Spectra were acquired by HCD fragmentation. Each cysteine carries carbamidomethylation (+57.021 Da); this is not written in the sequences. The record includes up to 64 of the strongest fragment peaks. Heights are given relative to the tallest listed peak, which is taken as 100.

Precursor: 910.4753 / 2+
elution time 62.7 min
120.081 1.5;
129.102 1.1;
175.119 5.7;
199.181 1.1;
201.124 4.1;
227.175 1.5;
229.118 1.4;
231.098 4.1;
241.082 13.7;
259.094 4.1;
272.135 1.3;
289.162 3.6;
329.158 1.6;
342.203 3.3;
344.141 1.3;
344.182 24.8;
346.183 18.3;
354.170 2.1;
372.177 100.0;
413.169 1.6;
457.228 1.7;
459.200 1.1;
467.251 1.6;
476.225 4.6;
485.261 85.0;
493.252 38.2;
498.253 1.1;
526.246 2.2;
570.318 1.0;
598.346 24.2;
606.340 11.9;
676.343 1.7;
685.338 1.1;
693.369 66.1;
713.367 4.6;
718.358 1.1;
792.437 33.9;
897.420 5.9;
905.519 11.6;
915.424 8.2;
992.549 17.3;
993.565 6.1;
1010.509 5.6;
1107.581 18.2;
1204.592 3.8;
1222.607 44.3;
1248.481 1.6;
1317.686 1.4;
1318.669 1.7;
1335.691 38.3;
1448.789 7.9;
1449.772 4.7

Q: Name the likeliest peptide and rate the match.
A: (ac)-TDLLLDDSLVSIFGNR, 99%

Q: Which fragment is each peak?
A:
ion	m/z
immonium F	120.081
y1	175.119
LL-CO internal	199.181
SL internal	201.124
LL internal	227.175
DL internal	229.118
a2	231.098
b2-H2O	241.082
b2	259.094
y2-NH3	272.135
y2	289.162
y3-NH3	329.158
DLL internal	342.203
a3	344.182
y3	346.183
b3-H2O	354.170
b3	372.177
LLDD internal	457.228
b4-H2O	467.251
y4-NH3	476.225
b4	485.261
y4	493.252
b5	598.346
y5	606.340
y6-NH3	676.343
y6	693.369
b6	713.367
y7	792.437
b8-H2O	897.420
y8	905.519
b8	915.424
y9	992.549
b9-H2O	1010.509
y10	1107.581
y11-H2O	1204.592
y11	1222.607
y12-H2O	1317.686
y12-NH3	1318.669
y12	1335.691

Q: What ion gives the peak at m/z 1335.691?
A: At m/z 1335.691 the ion is y12, which denotes the last 12 residues (LDDSLVSIFGNR), charge 1+.

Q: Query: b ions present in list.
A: b2, b3, b4, b5, b6 and b8.

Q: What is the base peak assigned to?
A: The ion at m/z 372.177 is b3, corresponding to the first 3 residues (TDL), charge 1+.